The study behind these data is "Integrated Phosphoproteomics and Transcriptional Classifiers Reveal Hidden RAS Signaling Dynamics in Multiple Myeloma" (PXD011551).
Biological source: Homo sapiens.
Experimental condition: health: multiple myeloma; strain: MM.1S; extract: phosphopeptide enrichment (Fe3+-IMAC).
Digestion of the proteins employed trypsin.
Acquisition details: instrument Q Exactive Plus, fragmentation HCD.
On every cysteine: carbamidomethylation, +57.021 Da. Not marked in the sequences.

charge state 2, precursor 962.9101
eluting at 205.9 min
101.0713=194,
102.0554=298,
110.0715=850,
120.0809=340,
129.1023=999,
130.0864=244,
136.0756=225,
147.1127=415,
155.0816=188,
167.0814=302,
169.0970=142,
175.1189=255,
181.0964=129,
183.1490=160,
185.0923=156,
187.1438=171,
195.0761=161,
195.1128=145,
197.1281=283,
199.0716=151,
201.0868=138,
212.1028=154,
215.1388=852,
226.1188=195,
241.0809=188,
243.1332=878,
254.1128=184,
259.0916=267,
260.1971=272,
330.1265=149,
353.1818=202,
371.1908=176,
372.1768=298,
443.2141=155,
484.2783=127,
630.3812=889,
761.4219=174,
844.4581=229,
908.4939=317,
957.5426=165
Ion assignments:
  147.1127 y_1 +K
  260.1971 y_2 +L
  630.3812 y_6
  761.4219 y_7 +M
  243.1332 b_2 +LE
  372.1768 b_3 +E
  443.2141 b_4 +A
  129.1023 y_1-18
  130.0864 y_1-17
  844.4581 y_8-98
  957.5426 y_9-98
  215.1388 a_2
  330.1265 EEA internal
  371.1908 PSSV internal
  484.2783 PSSVL internal
  102.0554 immonium E
Best candidate: LEEAMS[+79.9663]ELT[+79.9663]MPSSVLK, confident
Mods: phosphorylation on S6 and phosphorylation on T9
Precursor mass error: +2.3 ppm
Explained intensity: 53%
Organism: Homo sapiens
Observed mass: 1923.806 Da
Order not fixed by the main ion series: L1-E2, M5-T9, P11-V14